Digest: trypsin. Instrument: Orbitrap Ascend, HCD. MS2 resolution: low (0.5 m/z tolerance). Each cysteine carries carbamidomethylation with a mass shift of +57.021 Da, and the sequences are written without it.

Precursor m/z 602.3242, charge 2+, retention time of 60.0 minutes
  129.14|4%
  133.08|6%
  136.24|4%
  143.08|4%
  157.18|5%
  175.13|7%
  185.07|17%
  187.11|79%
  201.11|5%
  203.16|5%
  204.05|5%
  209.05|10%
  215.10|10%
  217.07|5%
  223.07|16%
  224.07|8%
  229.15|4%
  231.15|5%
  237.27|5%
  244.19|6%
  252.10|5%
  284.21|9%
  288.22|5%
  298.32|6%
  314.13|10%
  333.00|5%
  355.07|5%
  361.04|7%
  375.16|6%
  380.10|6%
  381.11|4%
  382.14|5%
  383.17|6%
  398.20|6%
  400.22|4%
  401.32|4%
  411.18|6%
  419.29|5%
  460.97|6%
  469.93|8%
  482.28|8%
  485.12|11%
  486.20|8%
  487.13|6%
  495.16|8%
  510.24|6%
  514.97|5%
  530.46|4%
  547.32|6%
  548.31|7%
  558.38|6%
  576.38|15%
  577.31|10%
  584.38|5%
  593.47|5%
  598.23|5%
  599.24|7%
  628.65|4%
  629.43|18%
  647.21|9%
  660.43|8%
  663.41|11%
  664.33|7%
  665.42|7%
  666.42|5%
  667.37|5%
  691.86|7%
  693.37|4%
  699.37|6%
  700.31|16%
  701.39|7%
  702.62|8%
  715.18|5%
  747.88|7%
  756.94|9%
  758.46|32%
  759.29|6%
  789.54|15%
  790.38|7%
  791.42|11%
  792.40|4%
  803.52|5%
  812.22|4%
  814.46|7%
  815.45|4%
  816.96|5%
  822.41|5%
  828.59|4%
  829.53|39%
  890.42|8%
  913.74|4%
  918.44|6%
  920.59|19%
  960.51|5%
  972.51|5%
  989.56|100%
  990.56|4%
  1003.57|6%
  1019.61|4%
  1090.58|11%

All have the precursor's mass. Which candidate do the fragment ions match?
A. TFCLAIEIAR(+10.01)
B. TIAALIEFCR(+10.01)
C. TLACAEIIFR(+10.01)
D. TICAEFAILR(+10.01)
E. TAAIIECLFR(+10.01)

D, that is, TICAEFAILR(+10.01). b and y ions that find a matching peak: 4 for A, 7 for B, 10 for C, 13 for D and 7 for E.

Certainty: 99%
Peak labels:
- 185.07: y1
- 298.32: y2
- 482.28: y4
- 629.43: y5
- 758.46: y6
- 829.53: y7
- 989.56: y8
- 215.10: b2
- 375.16: b3
- 1019.61: b9
- 972.51: y8-NH3
- 187.11: a2
- 759.29: y6 isotope
- 990.56: y8 isotope